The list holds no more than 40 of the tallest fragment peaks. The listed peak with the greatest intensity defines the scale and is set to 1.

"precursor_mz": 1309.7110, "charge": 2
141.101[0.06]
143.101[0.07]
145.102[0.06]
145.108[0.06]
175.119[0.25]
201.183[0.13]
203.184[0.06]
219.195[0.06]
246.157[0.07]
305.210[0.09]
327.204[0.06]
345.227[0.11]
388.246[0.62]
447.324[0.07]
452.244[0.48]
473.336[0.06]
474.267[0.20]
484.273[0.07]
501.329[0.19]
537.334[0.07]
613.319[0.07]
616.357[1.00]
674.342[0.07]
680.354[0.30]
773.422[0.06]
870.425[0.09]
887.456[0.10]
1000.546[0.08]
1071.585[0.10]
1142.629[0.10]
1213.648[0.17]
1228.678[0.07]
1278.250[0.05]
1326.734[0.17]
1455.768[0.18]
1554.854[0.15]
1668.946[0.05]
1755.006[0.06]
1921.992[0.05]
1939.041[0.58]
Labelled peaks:
ion	m/z
y1+	175.119
y2+	246.157
whole tag	305.210
int. LNV	327.204
y3+	345.227
b1+	452.244
y4+	474.267
int. PSSLV	484.273
a2+	537.334
int. PSSLVE	613.319
b3-CH4SO+	616.357
y6+	674.342
b3+	680.354
y7+	773.422
y8-NH3+	870.425
y8+	887.456
y9+	1000.546
y10+	1071.585
y11+	1142.629
y12+	1213.648
b9-CH4SO+	1228.678
y13+	1326.734
y14+	1455.768
y15+	1554.854
y19-NH3+	1921.992
y19+	1939.041
Likeliest peptide: [iTRAQ8plex]-M[Oxidation]IDPSSLVELAAALNVAQ[Deamidated]EVAR
Reliability: very strong, 98%
Modifications: an iTRAQ 8-plex tag on the N-terminus, oxidation on M1 and deamidation on Q18
Chemical formula: C106[13C]7H192N29[15N]O38S
Calculated monoisotopic mass: 2617.3940 Da
Mass error: +5.1 ppm
Intensity explained: 75%
Cleavages seen: 16 of 21
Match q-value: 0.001
Precursor neutral mass: 2617.407 Da
Order not shown by the fragments: I2-D3, P4-L7, A17-Q18

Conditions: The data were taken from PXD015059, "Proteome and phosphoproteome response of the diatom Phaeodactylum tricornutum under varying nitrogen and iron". Sample species: Phaeodactylum tricornutum. The sample: material: cells. The proteins had been digested by trypsin. What were the spectra measured on? LTQ Orbitrap Velos.